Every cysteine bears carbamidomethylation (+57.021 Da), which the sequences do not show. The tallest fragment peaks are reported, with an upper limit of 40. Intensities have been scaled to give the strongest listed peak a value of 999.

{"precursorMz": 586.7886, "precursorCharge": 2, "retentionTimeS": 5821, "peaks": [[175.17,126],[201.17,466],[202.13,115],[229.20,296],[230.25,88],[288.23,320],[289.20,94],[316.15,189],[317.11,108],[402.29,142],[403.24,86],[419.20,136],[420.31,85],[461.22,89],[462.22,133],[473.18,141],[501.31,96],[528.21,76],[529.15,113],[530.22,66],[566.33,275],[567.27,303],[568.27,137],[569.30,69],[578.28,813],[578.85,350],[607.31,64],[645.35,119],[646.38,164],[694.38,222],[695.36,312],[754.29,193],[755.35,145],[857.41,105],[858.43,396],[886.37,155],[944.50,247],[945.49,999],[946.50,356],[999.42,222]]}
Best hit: DLSYQFMLR [very high, 99%]
Mods: none
Error: -5.9 ppm
Share of listed intensity explained: 43%
Backbone bonds with an ion: 7 of 8
From protein: Assimilatory sulfite reductase (ferredoxin) (AB1Y20_008650, A0AB34IV53)
Species: Prymnesium parvum
Marked peaks: 175.17 y1 | 288.23 y2 | 419.20 y3 | 566.33 y4 | 694.38 y5 | 857.41 y6 | 944.50 y7 | 229.20 b2 | 316.15 b3 | 607.31 b5 | 754.29 b6 | 402.29 y3-NH3 | 461.22 b4-H2O | 201.17 a2 | 578.28 parent-H2O++

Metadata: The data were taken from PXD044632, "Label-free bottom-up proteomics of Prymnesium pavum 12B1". The sample originates from Prymnesium parvum. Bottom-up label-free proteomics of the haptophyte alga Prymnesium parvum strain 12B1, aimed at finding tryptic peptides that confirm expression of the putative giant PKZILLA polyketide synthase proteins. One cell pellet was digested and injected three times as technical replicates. The proteins were cleaved with trypsin. Mass spectrometer: Orbitrap Fusion. Fragmentation method: CID. Fragment masses are of low resolution, good to about 0.5 m/z.